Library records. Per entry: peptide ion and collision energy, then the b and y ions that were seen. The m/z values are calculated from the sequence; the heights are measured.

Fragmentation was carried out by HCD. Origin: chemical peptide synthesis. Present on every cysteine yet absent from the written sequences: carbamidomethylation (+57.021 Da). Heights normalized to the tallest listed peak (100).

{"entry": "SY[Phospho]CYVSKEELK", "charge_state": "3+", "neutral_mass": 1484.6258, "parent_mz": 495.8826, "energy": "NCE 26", "ions": [[147.113,39,"y1"],[260.197,42,"y2"],[323.692,4,"y5^2"],[331.069,37,"b2"],[367.208,25,"y6^2"],[389.239,3,"y3"],[416.742,10,"y7^2"],[491.100,26,"b3"],[498.274,14,"y8^2"],[518.282,17,"y4"],[549.204,13,"b8^2"],[578.289,100,"y9^2"],[613.725,30,"b9^2"],[646.377,12,"y5"],[654.163,26,"b4"],[699.804,70,"y10^2"],[733.409,52,"y6"],[753.231,12,"b5"],[832.477,10,"y7"],[1226.443,9,"b9"]]}

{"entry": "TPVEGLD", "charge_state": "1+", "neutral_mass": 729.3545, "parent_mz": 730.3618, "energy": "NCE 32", "ions": [[199.108,75,"b2"],[247.129,21,"y2"],[298.176,86,"b3"],[304.150,6,"y3"],[427.219,100,"b4"],[433.193,21,"y4"],[484.240,63,"b5"],[532.261,7,"y5"],[597.324,28,"b6"],[629.314,42,"y6"]]}

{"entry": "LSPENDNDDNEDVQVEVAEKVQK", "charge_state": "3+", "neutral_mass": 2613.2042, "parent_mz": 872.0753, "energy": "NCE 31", "ions": [[147.113,12,"y1"],[201.123,20,"b2"],[275.171,19,"y2"],[374.240,16,"y3"],[502.335,22,"y4"],[515.301,11,"y9^2"],[579.330,11,"y10^2"],[628.864,7,"y11^2"],[631.377,24,"y5"],[702.414,74,"y6"],[801.483,56,"y7"],[865.434,12,"y15^2"],[922.947,9,"y16^2"],[930.525,100,"y8"],[979.969,12,"y17^2"],[1029.594,79,"y9"],[1037.482,19,"y18^2"],[1094.504,31,"y19^2"],[1157.652,38,"y10"],[1207.551,19,"y21^2"],[1371.748,8,"y12"]]}

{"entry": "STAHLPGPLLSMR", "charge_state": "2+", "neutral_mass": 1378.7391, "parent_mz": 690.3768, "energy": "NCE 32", "ions": [[175.119,3,"y1"],[393.191,2,"y3"],[397.183,46,"b4"],[510.267,27,"b5"],[560.818,1,"y10^2"],[716.412,2,"y6"],[773.434,4,"y7"],[870.487,100,"y8"],[983.571,12,"y9"],[1120.630,1,"y10"]]}